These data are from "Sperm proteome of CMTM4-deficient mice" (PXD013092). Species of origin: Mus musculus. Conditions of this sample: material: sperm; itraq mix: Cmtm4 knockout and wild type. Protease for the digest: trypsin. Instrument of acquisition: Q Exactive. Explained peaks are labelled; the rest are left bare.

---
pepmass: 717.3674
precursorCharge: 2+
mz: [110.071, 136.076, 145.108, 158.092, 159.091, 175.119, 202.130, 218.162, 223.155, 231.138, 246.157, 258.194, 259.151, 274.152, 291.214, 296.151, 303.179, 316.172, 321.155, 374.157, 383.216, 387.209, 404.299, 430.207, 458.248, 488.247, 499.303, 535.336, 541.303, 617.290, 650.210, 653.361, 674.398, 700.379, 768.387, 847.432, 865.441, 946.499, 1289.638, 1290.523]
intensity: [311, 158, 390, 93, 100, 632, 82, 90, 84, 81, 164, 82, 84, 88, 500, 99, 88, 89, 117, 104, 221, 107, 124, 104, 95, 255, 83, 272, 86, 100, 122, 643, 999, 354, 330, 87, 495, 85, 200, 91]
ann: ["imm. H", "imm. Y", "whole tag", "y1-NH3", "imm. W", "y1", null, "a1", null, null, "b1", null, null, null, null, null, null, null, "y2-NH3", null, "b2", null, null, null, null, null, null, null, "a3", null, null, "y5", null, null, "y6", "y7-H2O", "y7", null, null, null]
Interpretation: (+144.10)-THWPN(+0.98)TTIYR
ID confidence: 0.99
Modified residues: an iTRAQ 4-plex tag on the N-terminus and deamidation on N5
Explained intensity: 47%
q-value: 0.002
Stretches of unproven order: T6-Y9